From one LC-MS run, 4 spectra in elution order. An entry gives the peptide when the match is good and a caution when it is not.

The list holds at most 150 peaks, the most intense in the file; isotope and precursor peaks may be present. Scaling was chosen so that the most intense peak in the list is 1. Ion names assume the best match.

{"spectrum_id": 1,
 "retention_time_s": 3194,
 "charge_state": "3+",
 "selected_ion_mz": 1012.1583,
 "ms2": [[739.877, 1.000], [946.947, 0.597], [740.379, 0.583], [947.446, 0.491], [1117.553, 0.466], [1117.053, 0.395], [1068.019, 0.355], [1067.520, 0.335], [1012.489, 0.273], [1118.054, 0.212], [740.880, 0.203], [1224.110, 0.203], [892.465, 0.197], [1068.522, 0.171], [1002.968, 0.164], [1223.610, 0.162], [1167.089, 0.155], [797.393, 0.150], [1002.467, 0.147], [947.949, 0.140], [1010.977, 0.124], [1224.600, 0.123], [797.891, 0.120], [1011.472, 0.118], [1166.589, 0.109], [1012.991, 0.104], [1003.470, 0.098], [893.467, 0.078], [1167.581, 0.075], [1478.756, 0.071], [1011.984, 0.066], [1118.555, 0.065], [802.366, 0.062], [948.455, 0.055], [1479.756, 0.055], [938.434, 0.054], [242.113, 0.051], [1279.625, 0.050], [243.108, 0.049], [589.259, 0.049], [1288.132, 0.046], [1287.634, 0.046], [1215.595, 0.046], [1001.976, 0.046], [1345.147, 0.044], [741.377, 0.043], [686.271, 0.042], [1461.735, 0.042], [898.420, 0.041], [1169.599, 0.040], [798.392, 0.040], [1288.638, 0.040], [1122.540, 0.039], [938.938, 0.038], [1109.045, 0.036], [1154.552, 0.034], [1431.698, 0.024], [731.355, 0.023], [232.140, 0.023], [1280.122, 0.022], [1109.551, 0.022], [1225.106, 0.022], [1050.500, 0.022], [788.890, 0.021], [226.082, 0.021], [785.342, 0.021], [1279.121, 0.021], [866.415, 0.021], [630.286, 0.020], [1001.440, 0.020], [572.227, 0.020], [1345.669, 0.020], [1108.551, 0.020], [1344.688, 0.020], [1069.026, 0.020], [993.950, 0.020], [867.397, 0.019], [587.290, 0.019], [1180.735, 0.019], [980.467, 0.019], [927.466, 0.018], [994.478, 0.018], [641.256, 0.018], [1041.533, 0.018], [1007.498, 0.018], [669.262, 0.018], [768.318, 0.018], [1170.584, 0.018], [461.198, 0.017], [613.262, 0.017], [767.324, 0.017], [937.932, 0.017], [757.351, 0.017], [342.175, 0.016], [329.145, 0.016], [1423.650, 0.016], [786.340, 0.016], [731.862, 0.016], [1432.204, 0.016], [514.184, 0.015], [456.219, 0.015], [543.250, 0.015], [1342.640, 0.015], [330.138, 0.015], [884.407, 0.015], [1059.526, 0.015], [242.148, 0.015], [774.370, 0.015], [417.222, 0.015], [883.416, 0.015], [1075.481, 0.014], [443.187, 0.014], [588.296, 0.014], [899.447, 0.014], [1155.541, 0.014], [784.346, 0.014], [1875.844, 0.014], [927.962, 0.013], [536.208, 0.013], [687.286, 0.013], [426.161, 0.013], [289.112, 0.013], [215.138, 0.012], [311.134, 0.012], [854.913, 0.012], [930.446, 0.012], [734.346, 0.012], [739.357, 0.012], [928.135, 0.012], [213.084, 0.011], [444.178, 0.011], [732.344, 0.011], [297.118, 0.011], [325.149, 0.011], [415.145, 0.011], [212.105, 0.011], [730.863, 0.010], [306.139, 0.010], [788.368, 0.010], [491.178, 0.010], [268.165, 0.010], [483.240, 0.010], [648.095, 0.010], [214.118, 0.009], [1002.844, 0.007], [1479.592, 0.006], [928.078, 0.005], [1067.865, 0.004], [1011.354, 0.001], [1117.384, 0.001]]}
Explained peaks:
417.222: y4
892.465: y8
1007.498: y9
1154.552: y10
1478.756: y13
739.877: y13(2+)
797.393: y14(2+)
854.913: y15(2+)
898.420: y16(2+)
946.947: y17(2+)
1067.520: y19(2+)
1117.053: y20(2+)
1166.589: y21(2+)
1223.610: y22(2+)
1287.634: y23(2+)
1431.698: y26(2+)
461.198: b5
589.259: b6
802.366: b8
1461.735: y13-17
730.863: y13-18(2+)
731.355: y13-17(2+)
788.890: y14-17(2+)
1875.844: y17-17
937.932: y17-18(2+)
938.434: y17-17(2+)
1001.976: y18-18(2+)
1002.467: y18-17(2+)
1108.551: y20-17(2+)
1279.121: y23-17(2+)
242.113: b3-18
329.145: b4-18
443.187: b5-18
444.178: b5-17
572.227: b6-17
686.271: b7-17
784.346: b8-18
785.342: b8-17
883.416: b9-18
884.407: b9-17
774.370: a8
214.118: NV internal
242.148: LQ internal
243.108: NQ internal
289.112: SSN internal
342.175: QNV internal
415.145: PSDD internal
456.219: NQNV internal
587.290: PARFD internal
588.296: PARFD internal 13C
731.862: y13-17(2+) 13C
740.379: y13(2+) 13C
740.880: y13(2+) 13C2
741.377: y13(2+) 13C3
786.340: b8-17 13C
797.891: y14(2+) 13C
798.392: y14(2+) 13C2
893.467: y8 13C
938.938: y17-17(2+) 13C
947.446: y17(2+) 13C
947.949: y17(2+) 13C2
948.455: y17(2+) 13C3
1002.968: y18-17(2+) 13C
1003.470: y18-17(2+) 13C2
1068.019: y19(2+) 13C
1068.522: y19(2+) 13C2
1069.026: y19(2+) 13C3
1109.045: y20-17(2+) 13C
1109.551: y20-17(2+) 13C2
1117.553: y20(2+) 13C
1118.054: y20(2+) 13C2
1118.555: y20(2+) 13C3
1167.089: y21(2+) 13C
1167.581: y21(2+) 13C2
1224.110: y22(2+) 13C
1279.625: y23-17(2+) 13C
1280.122: y23-17(2+) 13C2
1288.132: y23(2+) 13C
1288.638: y23(2+) 13C2
1432.204: y26(2+) 13C
1479.756: y13 13C
Call: ATSSNQNVVLQPSDDPARFDSFQIGNAR
How sure: almost certain

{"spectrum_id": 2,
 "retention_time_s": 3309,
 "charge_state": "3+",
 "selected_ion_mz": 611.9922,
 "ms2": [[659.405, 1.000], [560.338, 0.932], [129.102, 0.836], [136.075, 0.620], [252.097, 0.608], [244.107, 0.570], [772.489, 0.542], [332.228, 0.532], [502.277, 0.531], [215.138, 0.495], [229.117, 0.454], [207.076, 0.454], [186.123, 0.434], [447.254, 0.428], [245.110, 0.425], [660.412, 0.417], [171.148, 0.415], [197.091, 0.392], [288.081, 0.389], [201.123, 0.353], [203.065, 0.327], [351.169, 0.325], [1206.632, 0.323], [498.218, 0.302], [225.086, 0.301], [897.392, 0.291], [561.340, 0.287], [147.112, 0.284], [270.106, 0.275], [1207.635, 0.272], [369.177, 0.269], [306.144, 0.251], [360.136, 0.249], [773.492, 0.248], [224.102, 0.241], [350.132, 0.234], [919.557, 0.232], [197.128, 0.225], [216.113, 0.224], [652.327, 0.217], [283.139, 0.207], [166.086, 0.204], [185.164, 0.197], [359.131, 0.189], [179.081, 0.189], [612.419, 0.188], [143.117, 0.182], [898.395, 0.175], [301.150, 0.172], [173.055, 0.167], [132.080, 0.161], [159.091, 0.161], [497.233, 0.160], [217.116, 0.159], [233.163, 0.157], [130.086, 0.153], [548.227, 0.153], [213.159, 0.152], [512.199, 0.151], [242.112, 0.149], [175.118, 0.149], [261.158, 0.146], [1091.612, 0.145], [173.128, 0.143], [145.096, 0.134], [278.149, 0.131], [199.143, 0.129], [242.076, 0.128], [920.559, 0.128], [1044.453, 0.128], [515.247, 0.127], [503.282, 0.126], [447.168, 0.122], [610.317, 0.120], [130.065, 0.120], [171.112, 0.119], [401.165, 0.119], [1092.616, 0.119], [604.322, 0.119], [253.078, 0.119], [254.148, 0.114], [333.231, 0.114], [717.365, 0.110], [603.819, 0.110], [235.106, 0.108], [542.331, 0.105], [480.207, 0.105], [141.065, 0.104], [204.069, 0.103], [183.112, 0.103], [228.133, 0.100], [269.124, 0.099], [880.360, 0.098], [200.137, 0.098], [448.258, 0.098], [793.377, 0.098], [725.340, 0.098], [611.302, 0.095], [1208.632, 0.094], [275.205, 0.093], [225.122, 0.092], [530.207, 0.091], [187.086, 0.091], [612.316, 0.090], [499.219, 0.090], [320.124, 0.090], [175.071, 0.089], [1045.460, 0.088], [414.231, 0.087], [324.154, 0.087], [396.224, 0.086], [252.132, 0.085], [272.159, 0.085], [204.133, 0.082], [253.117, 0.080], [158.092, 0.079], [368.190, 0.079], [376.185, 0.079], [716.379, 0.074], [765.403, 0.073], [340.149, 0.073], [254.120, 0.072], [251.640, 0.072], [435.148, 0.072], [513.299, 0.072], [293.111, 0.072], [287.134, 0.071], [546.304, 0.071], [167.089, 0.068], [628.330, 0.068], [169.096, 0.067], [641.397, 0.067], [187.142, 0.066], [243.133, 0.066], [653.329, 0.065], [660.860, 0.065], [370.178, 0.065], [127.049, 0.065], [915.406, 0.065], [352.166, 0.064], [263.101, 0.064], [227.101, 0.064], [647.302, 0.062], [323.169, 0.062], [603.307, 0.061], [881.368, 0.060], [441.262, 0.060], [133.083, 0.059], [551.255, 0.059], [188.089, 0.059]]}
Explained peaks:
147.112: y1
275.205: y2
332.228: y3
447.254: y4
560.338: y5
659.405: y6
772.489: y7
919.557: y8
1091.612: y10
546.304: y10(2+)
1206.632: y11
603.819: y11(2+)
287.134: b2
515.247: b4
628.330: b5
915.406: b8
129.102: y1-18
130.086: y1-17
542.331: y5-18
272.159: y5-17(2+)
641.397: y6-18
765.403: y14-18(2+)
269.124: b2-18
270.106: b2-17
368.190: b3-18
369.177: b3-17
497.233: b4-18
498.218: b4-17
610.317: b5-18
725.340: b6-18
897.392: b8-18
1044.453: b9-18
158.092: a1
288.081: DGD internal
301.150: DGK internal
320.124: GDF internal
376.185: DFL internal
401.165: IDGD internal
414.231: LDGK internal
435.148: DGDF internal
333.231: y3 13C
370.178: b3-17 13C
448.258: y4 13C
499.219: b4-17 13C
561.340: y5 13C
604.322: y11(2+) 13C
660.412: y6 13C
773.492: y7 13C
898.395: b8-18 13C
920.559: y8 13C
1045.460: b9-18 13C
1092.616: y10 13C
1207.635: y11 13C
1208.632: y11 13C2
Call: (cam)-QTVEIDGDFLVLDGKK
How sure: less likely

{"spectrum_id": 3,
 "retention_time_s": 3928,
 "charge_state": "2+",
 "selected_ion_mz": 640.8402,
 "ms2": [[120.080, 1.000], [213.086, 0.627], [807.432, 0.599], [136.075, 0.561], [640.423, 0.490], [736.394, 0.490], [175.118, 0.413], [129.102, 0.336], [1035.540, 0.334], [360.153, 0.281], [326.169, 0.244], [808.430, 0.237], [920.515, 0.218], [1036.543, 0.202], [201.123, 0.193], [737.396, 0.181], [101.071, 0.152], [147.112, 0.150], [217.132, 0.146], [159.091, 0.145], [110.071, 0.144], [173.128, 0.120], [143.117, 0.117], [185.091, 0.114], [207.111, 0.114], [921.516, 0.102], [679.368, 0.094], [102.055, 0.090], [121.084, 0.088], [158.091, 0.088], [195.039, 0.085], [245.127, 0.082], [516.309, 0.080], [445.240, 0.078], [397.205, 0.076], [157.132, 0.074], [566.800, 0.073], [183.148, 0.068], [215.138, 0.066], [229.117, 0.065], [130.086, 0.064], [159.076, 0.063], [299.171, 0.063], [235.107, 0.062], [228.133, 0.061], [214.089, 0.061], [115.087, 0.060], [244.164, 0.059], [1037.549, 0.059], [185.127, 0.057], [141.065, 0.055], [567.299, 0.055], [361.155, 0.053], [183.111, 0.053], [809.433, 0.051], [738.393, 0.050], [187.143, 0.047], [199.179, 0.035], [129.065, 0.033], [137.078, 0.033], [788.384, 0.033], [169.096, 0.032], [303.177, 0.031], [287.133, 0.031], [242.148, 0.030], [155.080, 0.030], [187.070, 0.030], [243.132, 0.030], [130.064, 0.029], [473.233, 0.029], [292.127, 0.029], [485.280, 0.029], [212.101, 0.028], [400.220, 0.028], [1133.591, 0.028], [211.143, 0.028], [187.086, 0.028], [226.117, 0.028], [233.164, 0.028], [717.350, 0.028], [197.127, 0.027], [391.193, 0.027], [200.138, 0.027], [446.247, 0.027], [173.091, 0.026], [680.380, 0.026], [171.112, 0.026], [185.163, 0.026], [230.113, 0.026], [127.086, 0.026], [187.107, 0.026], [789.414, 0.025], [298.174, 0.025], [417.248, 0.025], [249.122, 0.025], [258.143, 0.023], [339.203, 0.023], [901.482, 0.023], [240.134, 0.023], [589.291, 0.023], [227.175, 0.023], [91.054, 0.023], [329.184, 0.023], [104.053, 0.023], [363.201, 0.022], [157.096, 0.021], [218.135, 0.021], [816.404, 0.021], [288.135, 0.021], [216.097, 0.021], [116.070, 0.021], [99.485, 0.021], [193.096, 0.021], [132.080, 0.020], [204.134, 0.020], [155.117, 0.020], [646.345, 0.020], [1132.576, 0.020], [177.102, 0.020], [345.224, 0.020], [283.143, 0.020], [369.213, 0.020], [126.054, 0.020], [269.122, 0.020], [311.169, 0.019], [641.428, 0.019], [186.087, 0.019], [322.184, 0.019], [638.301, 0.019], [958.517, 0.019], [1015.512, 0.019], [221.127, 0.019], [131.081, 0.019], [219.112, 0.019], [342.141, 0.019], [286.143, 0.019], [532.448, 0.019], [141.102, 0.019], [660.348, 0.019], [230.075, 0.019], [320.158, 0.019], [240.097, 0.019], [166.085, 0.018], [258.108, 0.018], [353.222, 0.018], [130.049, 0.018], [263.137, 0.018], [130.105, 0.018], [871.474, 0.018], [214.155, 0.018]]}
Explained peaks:
175.118: y1
516.309: y4
679.368: y5
736.394: y6
807.432: y7
920.515: y8
1035.540: y9
566.800: y10(2+)
245.127: b2
360.153: b3
473.233: b4
158.091: y1-17
287.133: y2-17
400.220: y3-17
789.414: y7-18
342.141: b3-18
217.132: a2
445.240: a4
101.071: AG-28 internal
129.065: AG internal
157.132: IA-28 internal
185.091: PD-28 internal
185.127: IA internal
201.123: DI-28 internal
213.086: PD internal
215.138: LE-28 internal
229.117: DI internal
242.148: IAG internal
243.132: LE internal
263.137: YV internal
292.127: AGY internal
320.158: GYV internal
326.169: PDI internal
391.193: AGYV internal
397.205: PDIA internal
102.055: imm. E
120.080: imm. F
136.075: imm. Y
121.084: imm. F 13C
137.078: imm. Y 13C
214.089: PD internal 13C
218.135: a2 13C
361.155: b3 13C
446.247: a4 13C
567.299: y10(2+) 13C
737.396: y6 13C
738.393: y6 13C2
808.430: y7 13C
809.433: y7 13C2
921.516: y8 13C
1036.543: y9 13C
1037.549: y9 13C2
Call: FPDIAGYVLER picked at isotope +1
How sure: almost certain

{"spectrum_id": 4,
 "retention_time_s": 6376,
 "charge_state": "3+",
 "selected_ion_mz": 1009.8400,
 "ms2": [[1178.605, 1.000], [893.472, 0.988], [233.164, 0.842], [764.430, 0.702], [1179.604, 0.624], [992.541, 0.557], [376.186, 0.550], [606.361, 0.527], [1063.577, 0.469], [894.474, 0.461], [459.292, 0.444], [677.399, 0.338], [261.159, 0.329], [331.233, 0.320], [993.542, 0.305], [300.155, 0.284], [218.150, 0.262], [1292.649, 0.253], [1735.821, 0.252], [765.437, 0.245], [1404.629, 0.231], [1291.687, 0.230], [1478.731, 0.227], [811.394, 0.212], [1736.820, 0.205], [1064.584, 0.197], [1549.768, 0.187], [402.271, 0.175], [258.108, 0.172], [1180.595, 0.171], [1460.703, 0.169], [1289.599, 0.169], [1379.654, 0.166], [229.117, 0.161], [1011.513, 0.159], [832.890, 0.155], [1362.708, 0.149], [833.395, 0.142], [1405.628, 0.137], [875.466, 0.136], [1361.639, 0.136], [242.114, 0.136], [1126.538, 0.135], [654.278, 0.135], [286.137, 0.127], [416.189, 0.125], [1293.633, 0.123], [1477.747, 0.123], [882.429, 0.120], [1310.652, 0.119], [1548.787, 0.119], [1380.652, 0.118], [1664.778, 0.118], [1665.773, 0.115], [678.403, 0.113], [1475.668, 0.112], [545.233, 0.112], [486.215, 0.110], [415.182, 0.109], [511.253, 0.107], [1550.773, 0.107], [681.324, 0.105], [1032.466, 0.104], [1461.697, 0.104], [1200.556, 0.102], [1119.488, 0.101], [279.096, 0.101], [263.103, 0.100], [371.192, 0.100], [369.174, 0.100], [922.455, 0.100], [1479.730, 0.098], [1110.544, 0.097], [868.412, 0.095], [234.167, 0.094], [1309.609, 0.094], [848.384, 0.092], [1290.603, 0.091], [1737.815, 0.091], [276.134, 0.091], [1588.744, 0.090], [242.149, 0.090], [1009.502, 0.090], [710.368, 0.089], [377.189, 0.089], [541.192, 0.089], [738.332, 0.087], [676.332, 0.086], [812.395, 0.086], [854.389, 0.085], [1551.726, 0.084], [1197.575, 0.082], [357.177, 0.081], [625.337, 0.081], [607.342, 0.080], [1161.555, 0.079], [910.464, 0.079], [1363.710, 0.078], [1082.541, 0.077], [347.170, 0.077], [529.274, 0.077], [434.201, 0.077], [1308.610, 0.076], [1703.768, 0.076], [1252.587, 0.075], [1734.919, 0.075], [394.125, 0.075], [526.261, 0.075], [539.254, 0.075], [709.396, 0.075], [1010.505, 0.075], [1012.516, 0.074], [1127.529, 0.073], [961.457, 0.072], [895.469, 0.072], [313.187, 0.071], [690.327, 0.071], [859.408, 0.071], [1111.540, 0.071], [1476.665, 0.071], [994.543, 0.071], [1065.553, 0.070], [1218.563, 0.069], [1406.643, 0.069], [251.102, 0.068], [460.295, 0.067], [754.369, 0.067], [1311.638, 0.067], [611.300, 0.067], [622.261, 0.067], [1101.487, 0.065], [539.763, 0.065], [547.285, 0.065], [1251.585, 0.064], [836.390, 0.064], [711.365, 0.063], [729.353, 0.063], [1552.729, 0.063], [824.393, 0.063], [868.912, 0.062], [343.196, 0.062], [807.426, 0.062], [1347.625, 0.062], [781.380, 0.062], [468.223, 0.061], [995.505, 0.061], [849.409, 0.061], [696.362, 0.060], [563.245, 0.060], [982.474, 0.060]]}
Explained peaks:
218.150: y2
331.233: y3
402.271: y4
459.292: y5
606.361: y6
677.399: y7
764.430: y8
893.472: y9
992.541: y10
1063.577: y11
1178.605: y12
1291.687: y13
1477.747: y15
1548.787: y16
261.159: b2
376.186: b3
539.254: b4
654.278: b5
854.389: b7
1379.654: b12
690.327: b12(2+)
1664.778: b15
832.890: b15(2+)
1735.821: b16
868.412: b16(2+)
982.474: b18(2+)
875.466: y9-18
1361.639: b12-18
681.324: b12-18(2+)
1460.703: b13-18
859.408: b16-18(2+)
233.164: a2
511.253: a4
1009.502: precursor(3+)
229.117: ID internal
242.149: GAL internal
251.102: DY-28 internal
258.108: ADA internal
263.103: FD internal
276.134: AFG internal
279.096: DY internal
286.137: VAD internal
300.155: DAI internal
313.187: GALA internal
347.170: AFGA internal
357.177: VADA internal
371.192: ADAI internal
394.125: DYD internal
415.182: DAID internal
541.192: FDYD internal
234.167: a2 13C
377.189: b3 13C
460.295: y5 13C
678.403: y7 13C
765.437: y8 13C
833.395: b15(2+) 13C
868.912: b16(2+) 13C
894.474: y9 13C
993.542: y10 13C
994.543: y10 13C2
1064.584: y11 13C
1179.604: y12 13C
1380.652: b12 13C
1461.697: b13-18 13C
1665.773: b15 13C
1736.820: b16 13C
1737.815: b16 13C2
Call: LFDYDTVTSHLSVADAIDAVESAFGALAK picked at isotope +1
How sure: almost certain

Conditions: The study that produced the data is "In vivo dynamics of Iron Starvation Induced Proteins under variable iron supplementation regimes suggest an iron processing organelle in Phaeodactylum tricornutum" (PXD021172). The sample was taken from Phaeodactylum tricornutum. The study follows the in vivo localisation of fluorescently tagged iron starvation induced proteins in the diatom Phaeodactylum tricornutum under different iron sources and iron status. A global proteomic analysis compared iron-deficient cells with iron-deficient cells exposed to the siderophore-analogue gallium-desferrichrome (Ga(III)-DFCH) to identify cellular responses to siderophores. The sample: material: cells. Enzyme: trypsin. Instrument for these spectra: Q Exactive Plus.